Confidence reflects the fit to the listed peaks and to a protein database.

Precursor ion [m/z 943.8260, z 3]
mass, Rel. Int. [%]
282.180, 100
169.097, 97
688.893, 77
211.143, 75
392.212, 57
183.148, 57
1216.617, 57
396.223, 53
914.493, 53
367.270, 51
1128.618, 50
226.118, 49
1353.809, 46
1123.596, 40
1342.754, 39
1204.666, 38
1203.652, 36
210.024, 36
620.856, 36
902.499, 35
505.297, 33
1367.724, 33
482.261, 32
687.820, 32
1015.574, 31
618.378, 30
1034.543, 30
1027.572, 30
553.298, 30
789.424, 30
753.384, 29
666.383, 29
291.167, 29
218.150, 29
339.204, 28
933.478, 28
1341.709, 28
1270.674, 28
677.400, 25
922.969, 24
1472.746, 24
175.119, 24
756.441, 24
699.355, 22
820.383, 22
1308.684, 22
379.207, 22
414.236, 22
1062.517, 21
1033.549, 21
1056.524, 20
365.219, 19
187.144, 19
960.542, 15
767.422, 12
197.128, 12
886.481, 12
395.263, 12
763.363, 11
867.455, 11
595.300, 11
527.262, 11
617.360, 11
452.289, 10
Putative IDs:
#1 SALNDM(+15.99)KVENANALTITLFTLAFTSK [good]
Modifications: oxidation on M6 | Formula: C125H205N31O41S | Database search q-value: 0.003 | Protein match: Apolipoprotein B-100 isoform X1 (apobb.1, A0A1S3M8X5) | Protein's organism: Salmo salar | Neutral mass: 2828.456 Da
Identified fragments: 914.493 is y8, 1128.618 is y10, 1342.754 is y12, 505.297 is y9-H2O^2+, 482.261 is y4, 687.820 is b13^2+, 1027.572 is y9, 553.298 is y5, 666.383 is y6, 1270.674 is y23-H2O^2+, 767.422 is y7

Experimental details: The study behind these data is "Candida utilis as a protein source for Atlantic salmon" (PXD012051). Sample organism: Salmo salar. Sample details: material: blood plasma. The sample was digested using trypsin. Acquired on Q Exactive.